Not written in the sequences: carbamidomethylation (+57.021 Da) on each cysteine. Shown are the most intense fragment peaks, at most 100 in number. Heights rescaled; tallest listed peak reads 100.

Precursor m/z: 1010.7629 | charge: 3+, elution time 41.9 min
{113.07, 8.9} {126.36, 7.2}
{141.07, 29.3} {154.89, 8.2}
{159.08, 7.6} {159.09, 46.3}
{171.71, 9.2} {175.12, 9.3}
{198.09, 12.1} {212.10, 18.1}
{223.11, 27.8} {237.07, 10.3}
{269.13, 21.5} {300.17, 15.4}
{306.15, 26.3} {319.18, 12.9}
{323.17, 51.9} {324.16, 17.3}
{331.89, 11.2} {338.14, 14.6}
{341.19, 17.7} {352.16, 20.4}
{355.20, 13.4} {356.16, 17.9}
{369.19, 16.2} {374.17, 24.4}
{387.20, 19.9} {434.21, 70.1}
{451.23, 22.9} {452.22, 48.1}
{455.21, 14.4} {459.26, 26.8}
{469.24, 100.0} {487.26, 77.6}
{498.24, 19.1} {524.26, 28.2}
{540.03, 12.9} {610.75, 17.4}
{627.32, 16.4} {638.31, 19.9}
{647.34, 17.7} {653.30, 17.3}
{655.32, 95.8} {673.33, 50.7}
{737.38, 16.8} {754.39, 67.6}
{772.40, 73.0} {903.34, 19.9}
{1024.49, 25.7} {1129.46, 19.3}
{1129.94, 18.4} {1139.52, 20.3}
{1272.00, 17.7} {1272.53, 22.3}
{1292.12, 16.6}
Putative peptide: GTQSLWVGNSDEDEEQDDKNEEWYR isolated at M+1
Conf.: 70%
Alternatives: GTQSLWVGNSDEDEEQ[Deamidated]DDKNEEWYR (10%); GTQSLWVGN[Deamidated]SDEDEEQDDKNEEWYR (10%)
From protein: Ankyrin repeat domain-containing protein 49 (ANKRD49, Q8WVL7)
Location: 40-64
Observed mass: 3029.267 Da (M+1 peak)
Assigned peaks (best match): {"175.12": "y1", "524.26": "y3", "653.30": "y4", "1024.49": "y7", "1139.52": "y8", "1272.00": "y20 2+", "159.08": "b2", "374.17": "b4", "487.26": "b5", "673.33": "b6", "772.40": "b7", "141.07": "b2-H2O", "269.13": "b3-H2O", "356.16": "b4-H2O", "469.24": "b5-H2O", "655.32": "b6-H2O", "754.39": "b7-H2O", "459.26": "a5", "300.17": "int LW", "369.19": "int SLW-H2O", "387.20": "int SLW", "159.09": "W immonium"}

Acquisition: The sample analysed here came from Homo sapiens. Fragmentation mode: HCD.